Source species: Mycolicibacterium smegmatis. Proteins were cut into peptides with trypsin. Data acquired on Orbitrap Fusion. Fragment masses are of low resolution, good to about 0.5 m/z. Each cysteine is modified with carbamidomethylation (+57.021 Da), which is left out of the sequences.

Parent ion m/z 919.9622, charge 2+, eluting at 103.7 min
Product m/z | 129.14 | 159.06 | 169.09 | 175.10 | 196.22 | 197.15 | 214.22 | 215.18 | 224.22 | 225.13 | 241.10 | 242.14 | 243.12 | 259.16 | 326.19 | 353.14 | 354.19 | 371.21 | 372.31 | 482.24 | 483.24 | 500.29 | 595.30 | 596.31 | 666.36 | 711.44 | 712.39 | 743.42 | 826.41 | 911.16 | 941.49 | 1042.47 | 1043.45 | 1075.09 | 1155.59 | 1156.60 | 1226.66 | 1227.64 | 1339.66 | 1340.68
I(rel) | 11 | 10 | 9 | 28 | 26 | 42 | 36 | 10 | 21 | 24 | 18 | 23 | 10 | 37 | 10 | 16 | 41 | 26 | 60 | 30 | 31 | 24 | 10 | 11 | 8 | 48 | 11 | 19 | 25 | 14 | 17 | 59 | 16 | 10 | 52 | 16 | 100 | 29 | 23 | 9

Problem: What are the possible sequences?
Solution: QLEEIALTDDFFIER
Estimated confidence: near certain, 99%

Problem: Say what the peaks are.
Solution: y1 175.10 | a2 214.22 | b2-H2O 224.22 | b2-NH3 225.13 | b2 242.14 | b3-H2O 353.14 | b3-NH3 354.19 | b3 371.21 | b4-H2O 482.24 | b4-NH3 483.24 | b4 500.29 | b5-H2O 595.30 | b5-NH3 596.31 | b6-H2O 666.36 | y5 711.44 | y5+i 712.39 | y6 826.41 | precursor-H2O^2 911.16 | y7 941.49 | y8 1042.47 | y8+i 1043.45 | y9 1155.59 | y9+i 1156.60 | y10 1226.66 | y10+i 1227.64 | y11 1339.66 | y11+i 1340.68

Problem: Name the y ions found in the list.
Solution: y1, y5, y6, y7, y8, y9, y10 and y11.

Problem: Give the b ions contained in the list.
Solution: b2, b3 and b4.

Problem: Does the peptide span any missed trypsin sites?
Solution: None were missed.